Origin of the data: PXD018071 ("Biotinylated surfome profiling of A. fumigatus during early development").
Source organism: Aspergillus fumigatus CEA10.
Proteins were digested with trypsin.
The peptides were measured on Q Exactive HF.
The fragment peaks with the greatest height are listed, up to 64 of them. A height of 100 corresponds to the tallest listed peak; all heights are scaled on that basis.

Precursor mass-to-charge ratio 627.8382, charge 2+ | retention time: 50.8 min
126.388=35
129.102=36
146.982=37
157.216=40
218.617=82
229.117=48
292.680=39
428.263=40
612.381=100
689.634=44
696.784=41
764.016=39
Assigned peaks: 428.26 [y4] | 612.38 [y6 +IA] | 229.12 [b2 +LD]
Rank 1: LDEDGIIAPGVR
Estimated probability: 90%
Modified residues: none | Measured neutral mass: 1253.662 Da | Order taken from the database: L1-D2, E3-I6, I7-A8, P9-R12